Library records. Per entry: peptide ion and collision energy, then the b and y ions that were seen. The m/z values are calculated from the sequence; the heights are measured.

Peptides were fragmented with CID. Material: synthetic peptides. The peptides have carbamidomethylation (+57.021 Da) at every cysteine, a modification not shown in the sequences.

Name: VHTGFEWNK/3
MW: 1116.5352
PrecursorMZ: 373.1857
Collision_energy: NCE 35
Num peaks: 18
147.113 2 y1
169.595 2 b3 2+
224.121 12 y3 2+
237.135 4 b2
261.156 7 y2
271.640 24 b5 2+
288.642 13 y4 2+
336.161 74 b6 2+
338.182 3 b3
362.177 21 y5 2+
395.204 8 b4
429.201 10 b7 2+
441.211 4 y7 2+
447.235 100 y3
486.222 6 b8 2+
542.272 38 b5
576.278 24 y4
671.315 8 b6

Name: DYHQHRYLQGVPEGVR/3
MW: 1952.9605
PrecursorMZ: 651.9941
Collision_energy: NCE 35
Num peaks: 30
279.098 5 b2
331.209 15 y3
416.156 13 b3
419.191 8 b6 2+
460.251 3 y4
477.772 2 y9 2+
500.723 16 b7 2+
544.215 17 b4
557.304 92 y5
559.304 100 y10 2+
621.294 39 b9 2+
637.354 20 y11 2+
656.373 2 y6
681.274 6 b5
699.339 48 b11 2+
705.884 84 y12 2+
713.394 28 y7
747.865 2 b12 2+
769.913 98 y13 2+
812.387 11 b13 2+
837.375 3 b6
838.442 27 y14 2+
840.898 4 b14 2+
841.453 20 y8
890.432 6 b15 2+
954.537 6 y9
1000.438 1 b7
1113.522 2 b8
1117.600 3 y10
1397.671 3 b11

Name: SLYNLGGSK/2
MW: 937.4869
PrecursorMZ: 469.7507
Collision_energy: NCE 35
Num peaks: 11
201.123 23 b2
291.166 2 y3
348.188 7 y4
364.187 5 b3
369.693 9 y7 2+
426.235 2 y8 2+
461.272 14 y5
575.315 14 y6
591.314 3 b5
738.378 100 y7
792.389 1 b8

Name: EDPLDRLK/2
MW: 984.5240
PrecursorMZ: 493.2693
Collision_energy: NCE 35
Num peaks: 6
371.235 100 y6 2+
416.298 8 y3
428.748 7 y7 2+
531.325 3 y4
741.462 8 y6
839.426 3 b7

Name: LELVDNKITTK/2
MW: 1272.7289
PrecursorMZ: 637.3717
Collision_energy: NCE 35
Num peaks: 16
243.134 32 b2
356.218 22 b3
410.232 3 y7 2+
455.286 5 b4
459.766 5 y8 2+
516.308 100 y9 2+
570.313 13 b5
580.830 17 y10 2+
590.387 7 y5
684.356 2 b6
704.430 46 y6
819.457 64 y7
918.525 46 y8
1031.609 48 y9
1127.631 4 b10
1160.652 1 y10

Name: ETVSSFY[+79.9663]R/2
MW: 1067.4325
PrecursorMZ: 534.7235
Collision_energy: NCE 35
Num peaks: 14
175.119 3 y1
231.098 4 b2
330.166 3 b3
370.144 6 y5 2+
417.198 5 b4
418.149 26 y2
419.678 23 y6 2+
470.202 5 y7 2+
504.230 4 b5
565.217 47 y3
651.298 1 b6
652.249 58 y4
739.281 100 y5
838.349 16 y6

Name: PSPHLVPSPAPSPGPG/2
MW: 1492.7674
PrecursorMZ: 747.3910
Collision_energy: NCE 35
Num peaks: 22
327.166 19 y4
419.204 3 b4
511.251 12 y6
532.288 13 b5
582.288 2 y7
631.356 72 b6
632.838 19 b13 2+
655.349 6 y14 2+
661.349 7 b14 2+
679.341 12 y8
698.865 3 y15 2+
709.875 5 b15 2+
728.409 5 b7
766.373 3 y9
815.441 5 b8
863.426 100 y10
962.494 18 y11
983.531 26 b10
1075.578 2 y12
1080.584 1 b11
1167.616 12 b12
1321.690 3 b14

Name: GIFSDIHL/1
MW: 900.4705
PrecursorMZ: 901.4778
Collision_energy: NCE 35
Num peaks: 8
269.161 16 y2
382.245 12 y3
497.272 3 y4
520.240 7 b5
584.304 8 y5
633.324 18 b6
731.372 17 y6
770.383 100 b7